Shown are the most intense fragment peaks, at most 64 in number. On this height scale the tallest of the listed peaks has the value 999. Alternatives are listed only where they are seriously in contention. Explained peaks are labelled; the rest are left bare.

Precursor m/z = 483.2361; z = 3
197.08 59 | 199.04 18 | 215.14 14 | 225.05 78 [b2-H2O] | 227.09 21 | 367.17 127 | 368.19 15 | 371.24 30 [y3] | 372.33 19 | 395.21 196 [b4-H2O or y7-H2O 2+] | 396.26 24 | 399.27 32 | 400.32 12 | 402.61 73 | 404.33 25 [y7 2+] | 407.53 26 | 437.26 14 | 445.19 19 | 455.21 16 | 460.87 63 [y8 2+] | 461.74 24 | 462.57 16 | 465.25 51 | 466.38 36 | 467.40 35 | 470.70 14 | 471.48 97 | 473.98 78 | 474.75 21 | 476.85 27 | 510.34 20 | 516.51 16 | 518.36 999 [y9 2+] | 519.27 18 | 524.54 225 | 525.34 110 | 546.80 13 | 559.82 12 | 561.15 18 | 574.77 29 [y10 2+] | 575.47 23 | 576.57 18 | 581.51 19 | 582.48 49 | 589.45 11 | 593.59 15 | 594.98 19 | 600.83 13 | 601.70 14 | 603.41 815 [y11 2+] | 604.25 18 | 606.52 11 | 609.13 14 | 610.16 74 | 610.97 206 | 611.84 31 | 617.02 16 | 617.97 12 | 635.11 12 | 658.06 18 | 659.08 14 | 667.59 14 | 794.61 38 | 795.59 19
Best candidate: ELGIDLMSMSSHK
How sure: 99%
Chemical formula: C60H102N16O21S2; Share of listed intensity explained: 53%; Bonds covered: 6 of 12; Species: Clostridioides difficile; Neutral mass: 1446.686 Da; Order taken from the database: E1-L2, M7-S10, S11-K13

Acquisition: The sample material stems from Clostridioides difficile 630. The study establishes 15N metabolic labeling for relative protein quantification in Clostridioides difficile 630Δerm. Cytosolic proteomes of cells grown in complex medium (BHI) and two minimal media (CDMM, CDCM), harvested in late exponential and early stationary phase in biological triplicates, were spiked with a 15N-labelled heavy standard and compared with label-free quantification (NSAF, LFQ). Sample details: strain: 630Δerm; material: cells; extract: cytosolic protein fraction; medium: brain heart infusion (BHI) complex medium; time: late exponential phase; internal standard: 15N-labelled cells grown on 15N-CDCM. Protease used: trypsin. Acquired on LTQ Orbitrap Velos with CID. The fragment scans are low resolution (about ±0.5 m/z).